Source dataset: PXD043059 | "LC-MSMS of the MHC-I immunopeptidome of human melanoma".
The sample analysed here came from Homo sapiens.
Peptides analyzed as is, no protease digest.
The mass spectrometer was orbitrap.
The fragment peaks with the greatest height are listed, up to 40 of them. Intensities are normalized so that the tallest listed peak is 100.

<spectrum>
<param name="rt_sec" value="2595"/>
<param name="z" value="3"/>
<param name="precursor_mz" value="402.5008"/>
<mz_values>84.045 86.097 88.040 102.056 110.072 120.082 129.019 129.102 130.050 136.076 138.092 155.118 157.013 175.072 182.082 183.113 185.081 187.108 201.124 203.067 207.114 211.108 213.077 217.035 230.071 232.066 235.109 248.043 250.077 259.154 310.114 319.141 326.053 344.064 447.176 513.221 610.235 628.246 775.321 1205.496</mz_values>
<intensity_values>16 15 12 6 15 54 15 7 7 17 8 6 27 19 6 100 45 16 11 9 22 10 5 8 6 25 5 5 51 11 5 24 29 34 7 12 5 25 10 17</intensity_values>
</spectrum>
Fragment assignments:
ion	m/z
y1	182.08
y2	319.14
y4	513.22
y5	628.25
y6	775.32
y5-H2O	610.24
b2-H2O	211.11
a1	102.06
a2	201.12
parent	1205.50
DGH internal	310.11
DGHH internal	447.18
imm. E-H2O	84.05
imm. D	88.04
imm. H	110.07
imm. F	120.08
imm. Y	136.08
Suggested sequence: EVDSFDGHHY
Estimated confidence: very strong
Molecular formula: C53H68N14O19; Calculated monoisotopic mass: 1204.4785 Da; Error: +1.7 ppm; Cleavages seen: 5 of 9; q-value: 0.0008; Protein match: InaD-like protein (PATJ, Q8NI35); Taxon: Homo sapiens; Precursor neutral mass: 1204.481 Da